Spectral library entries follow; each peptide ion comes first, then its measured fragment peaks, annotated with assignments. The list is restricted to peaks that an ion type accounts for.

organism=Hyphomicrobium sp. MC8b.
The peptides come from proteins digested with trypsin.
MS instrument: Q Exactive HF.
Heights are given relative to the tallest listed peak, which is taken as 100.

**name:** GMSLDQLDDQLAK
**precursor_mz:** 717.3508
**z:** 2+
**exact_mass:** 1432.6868
No. | m/z | height | assignment
:-: | :-: | :-: | :-:
1 | 101.071 | 20 | Imm-Q
2 | 104.053 | 6 | Imm-M
3 | 129.102 | 55 | y1-H2O
4 | 130.087 | 21 | y1-NH3
5 | 147.113 | 45 | y1
6 | 161.074 | 80 | a2
7 | 189.069 | 92 | b2
8 | 201.123 | 45 | y2-NH3
9 | 218.150 | 39 | y2
10 | 229.117 | 12 | internal-LD
11 | 242.149 | 7 | internal-QL
12 | 244.093 | 70 | internal-DQ
13 | 258.090 | 89 | b3-H2O
14 | 276.101 | 82 | b3
15 | 313.187 | 6 | internal-QLA
16 | 316.150 | 16 | internal-SLD
17 | 331.232 | 29 | y3
18 | 357.176 | 33 | internal-LDQ
19 | 359.117 | 30 | internal-DDQ
20 | 371.174 | 12 | b4-H2O
21 | 441.281 | 6 | y4-H2O
22 | 442.266 | 29 | y4-NH3
23 | 444.208 | 7 | internal-SLDQ
24 | 459.291 | 34 | y4
25 | 472.201 | 42 | internal-DQLD
26 | 557.291 | 7 | y5-NH3
27 | 574.320 | 45 | y5
28 | 689.347 | 69 | y6
29 | 802.430 | 59 | y7
30 | 912.472 | 6 | y8-H2O
31 | 913.460 | 39 | y8-NH3
32 | 930.489 | 22 | y8
33 | 1028.485 | 6 | y9-NH3
34 | 1045.515 | 100 | y9
35 | 1158.597 | 11 | y10
36 | 1245.621 | 13 | y11
$$$$
Probability: 99%